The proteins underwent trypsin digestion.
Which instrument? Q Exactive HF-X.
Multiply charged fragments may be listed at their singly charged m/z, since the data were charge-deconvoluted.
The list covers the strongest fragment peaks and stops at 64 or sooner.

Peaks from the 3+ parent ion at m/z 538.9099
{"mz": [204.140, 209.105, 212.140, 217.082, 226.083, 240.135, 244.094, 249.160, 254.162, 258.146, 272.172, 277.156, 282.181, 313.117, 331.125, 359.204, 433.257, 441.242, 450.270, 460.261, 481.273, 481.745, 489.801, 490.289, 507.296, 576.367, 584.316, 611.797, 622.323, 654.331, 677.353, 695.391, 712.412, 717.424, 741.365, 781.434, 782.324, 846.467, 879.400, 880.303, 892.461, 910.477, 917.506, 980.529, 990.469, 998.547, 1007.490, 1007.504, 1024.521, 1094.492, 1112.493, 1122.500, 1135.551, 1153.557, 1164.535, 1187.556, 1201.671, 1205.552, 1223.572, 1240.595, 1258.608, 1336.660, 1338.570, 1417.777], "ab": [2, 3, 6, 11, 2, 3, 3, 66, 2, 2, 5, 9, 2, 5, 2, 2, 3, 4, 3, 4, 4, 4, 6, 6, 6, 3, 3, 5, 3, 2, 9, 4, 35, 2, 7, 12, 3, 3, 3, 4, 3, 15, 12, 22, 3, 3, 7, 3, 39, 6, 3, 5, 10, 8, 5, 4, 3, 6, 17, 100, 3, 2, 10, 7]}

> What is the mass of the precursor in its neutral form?
By the relation M = (m/z − 1.00728) × 3, M is 1613.708 Da.

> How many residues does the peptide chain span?
Number of residues: 13.

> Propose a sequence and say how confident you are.
YISENES(+79.97)PRPSQK [very strong]

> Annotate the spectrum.
217.082 internal-SE | 226.083 internal-EN-H2O | 244.094 internal-EN | 249.160 a2 | 254.162 internal-PR | 258.146 y2-NH3 | 277.156 b2 | 313.117 internal-SEN-H2O | 331.125 internal-SEN | 441.242 y4-H2O | 677.353 y12-H3PO4^2 | 695.391 y6-NH3 | 712.412 y6 | 781.434 y7-H3PO4 | 879.400 y7 | 910.477 y8-H3PO4 | 1024.521 y9-H3PO4 | 1122.500 y9 | 1153.557 y10-H3PO4 | 1240.595 y11-H3PO4 | 1338.570 y11